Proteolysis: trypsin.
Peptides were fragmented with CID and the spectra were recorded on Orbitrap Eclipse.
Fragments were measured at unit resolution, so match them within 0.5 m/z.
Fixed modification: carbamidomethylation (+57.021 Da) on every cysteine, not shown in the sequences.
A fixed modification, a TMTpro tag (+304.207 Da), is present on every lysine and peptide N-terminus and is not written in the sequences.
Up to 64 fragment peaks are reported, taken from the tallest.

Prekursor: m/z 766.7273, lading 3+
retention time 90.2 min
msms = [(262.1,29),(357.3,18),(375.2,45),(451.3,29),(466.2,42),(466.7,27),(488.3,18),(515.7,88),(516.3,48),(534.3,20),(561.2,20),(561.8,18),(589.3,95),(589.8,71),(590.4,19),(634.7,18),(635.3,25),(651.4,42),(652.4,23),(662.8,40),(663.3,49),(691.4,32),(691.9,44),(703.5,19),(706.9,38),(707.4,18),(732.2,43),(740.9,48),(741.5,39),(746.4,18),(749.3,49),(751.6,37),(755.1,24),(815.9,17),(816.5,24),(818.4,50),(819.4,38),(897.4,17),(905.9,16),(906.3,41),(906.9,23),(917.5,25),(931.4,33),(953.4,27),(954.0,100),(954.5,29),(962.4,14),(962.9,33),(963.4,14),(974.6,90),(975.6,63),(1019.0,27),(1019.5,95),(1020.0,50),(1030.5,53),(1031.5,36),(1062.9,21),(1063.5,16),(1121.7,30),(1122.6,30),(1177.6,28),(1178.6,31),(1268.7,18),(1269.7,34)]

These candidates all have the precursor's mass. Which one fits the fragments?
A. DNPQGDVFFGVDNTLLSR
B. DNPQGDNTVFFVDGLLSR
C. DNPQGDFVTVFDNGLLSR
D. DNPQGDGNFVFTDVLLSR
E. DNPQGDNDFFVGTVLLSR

(A)

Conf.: 0.99
Annotation: 589.3 is y5+; 1019.5 is b16++; 974.6 is y9+; 975.6 is y9+ isotope; 1030.5 is b7+; 818.4 is y7+; 663.3 is b9++; 740.9 is b11++; 375.2 is y3+; 906.3 is b14++; 1031.5 is b7+ isotope; 962.9 is b15++; 931.4 is b6+; 691.4 is b10++; 1121.7 is y10+; 262.1 is y2+; 1177.6 is b8+; 953.4 is b15-H2O++; 917.5 is y8+; 635.3 is y11++; 816.5 is b5+; 1062.9 is b17++; 534.3 is b2+; 561.2 is y10++; 703.5 is y6+; 357.3 is y3-H2O+; 1268.7 is y11+; 488.3 is y4+